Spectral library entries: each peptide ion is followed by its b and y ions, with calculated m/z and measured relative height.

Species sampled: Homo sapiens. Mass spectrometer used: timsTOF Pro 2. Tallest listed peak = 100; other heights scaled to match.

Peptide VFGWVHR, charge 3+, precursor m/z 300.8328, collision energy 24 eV
299.166 42 (y4 2+)
312.178 23 (y2)
411.246 80 (y3)
597.326 22 (y4)
654.347 100 (y5)

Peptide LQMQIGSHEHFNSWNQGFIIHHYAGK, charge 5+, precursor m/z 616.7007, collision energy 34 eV
373.190 80 (b3)
413.222 85 (y7 2+)
438.235 41 (y4)
501.249 60 (b4)
571.809 68 (y10 2+)
575.294 71 (y5)
614.333 46 (b5)
635.838 84 (y11 2+)
692.860 70 (y12 2+)
711.833 76 (b12 2+)
712.353 100 (y6)
755.349 53 (b13 2+)
758.387 45 (b7)
785.899 86 (y13 2+)
825.437 92 (y7)
895.445 42 (b8)
905.410 27 (b15 2+)
938.521 50 (y8)
1024.488 7 (b9)
1085.589 43 (y9)
1142.611 50 (y10)
1270.669 29 (y11)

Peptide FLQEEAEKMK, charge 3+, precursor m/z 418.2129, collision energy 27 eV
303.668 6 (y5 2+)
389.218 49 (b3)
406.248 77 (y3)
535.291 100 (y4)
553.763 86 (b9 2+)
606.328 37 (y5)
735.371 45 (y6)
847.383 41 (b7)
864.413 32 (y7)
975.478 21 (b8)
992.472 12 (y8)

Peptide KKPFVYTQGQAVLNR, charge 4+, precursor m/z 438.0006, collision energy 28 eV
289.162 29 (y2)
402.246 99 (y3)
432.753 24 (b7 2+)
443.249 26 (y8 2+)
501.314 38 (y4)
501.318 61 (b4)
525.293 34 (b9 2+)
572.352 100 (y5)
600.387 27 (b5)
700.410 30 (y6)
757.432 19 (y7)
763.450 36 (b6)
864.498 29 (b7)
885.490 24 (y8)
986.538 17 (y9)
992.556 13 (b8)
1049.578 21 (b9)

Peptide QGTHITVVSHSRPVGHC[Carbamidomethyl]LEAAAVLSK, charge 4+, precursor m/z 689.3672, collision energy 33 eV
330.208 7 (y7 2+)
347.229 68 (y3)
517.334 74 (y5)
531.287 73 (y10 2+)
537.278 56 (b5)
588.372 7 (y6)
659.409 67 (y7)
726.387 44 (y14 2+)
750.408 49 (b14 2+)
778.918 79 (b15 2+)
788.451 39 (y8)
847.448 100 (b16 2+)
847.954 87 (y16 2+)
901.535 27 (y9)
1059.068 40 (y20 2+)
1061.566 73 (y10)
1084.045 62 (b20 2+)

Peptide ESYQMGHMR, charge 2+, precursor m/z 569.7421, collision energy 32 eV
306.159 69 (y2)
500.240 94 (y4)
508.204 100 (b4)
631.280 95 (y5)
922.402 97 (y7)

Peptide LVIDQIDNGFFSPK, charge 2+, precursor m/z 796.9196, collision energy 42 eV
213.160 40 (b2)
331.198 44 (y3)
441.271 31 (b4)
478.266 47 (y4)
569.329 59 (b5)
625.334 24 (y5)
682.356 24 (y6)
682.413 44 (b6)
796.399 43 (y7)
797.440 51 (b7)
911.426 50 (y8)
911.483 20 (b8)
968.505 35 (b9)
1024.510 100 (y9)
1152.568 34 (y10)
1267.595 27 (y11)
1380.679 30 (y12)

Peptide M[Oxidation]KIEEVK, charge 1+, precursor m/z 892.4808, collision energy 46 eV
246.181 100 (y2)
375.224 78 (y3)
389.222 70 (b3)
504.266 54 (y4)
518.264 62 (b4)
617.350 91 (y5)
647.307 81 (b5)
746.375 82 (b6)